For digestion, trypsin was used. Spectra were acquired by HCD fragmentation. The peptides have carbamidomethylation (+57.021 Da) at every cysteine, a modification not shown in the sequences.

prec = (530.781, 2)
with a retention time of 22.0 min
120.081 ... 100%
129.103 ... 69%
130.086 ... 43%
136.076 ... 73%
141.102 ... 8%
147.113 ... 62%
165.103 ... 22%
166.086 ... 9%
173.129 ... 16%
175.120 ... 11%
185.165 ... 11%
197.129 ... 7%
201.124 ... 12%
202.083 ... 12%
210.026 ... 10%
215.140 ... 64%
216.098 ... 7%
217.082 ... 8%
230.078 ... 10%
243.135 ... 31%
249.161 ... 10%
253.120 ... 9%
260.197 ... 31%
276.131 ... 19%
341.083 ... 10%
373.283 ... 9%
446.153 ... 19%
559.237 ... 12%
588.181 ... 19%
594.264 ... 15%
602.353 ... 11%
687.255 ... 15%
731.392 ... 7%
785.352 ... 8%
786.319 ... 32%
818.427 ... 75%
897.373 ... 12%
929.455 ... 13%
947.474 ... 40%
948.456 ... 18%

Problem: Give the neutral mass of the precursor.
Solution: The m/z less the proton mass (1.00728), all multiplied by 2, is 1059.547 Da.

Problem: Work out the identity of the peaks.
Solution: 147.113 = y(1), 260.197 = y(2), 373.283 = y(3), 602.353 = y(5), 731.392 = y(6), 818.427 = y(7), 947.474 = y(8), 243.135 = b(2), 129.103 = y(1)-H2O, 130.086 = y(1)-NH3, 929.455 = y(8)-H2O, 215.140 = a(2), 446.153 = SEND internal

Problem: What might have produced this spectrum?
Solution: IESENDILK
Conf.: 0.99

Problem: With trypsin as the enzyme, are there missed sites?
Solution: The peptide contains none.

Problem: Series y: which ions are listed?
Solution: y1, y2, y3, y5, y6, y7 and y8.

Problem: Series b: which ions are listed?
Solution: b2.

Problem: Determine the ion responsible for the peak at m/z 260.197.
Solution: The signal at m/z 260.197 corresponds to y(2), namely the last 2 residues (LK), charge 1+.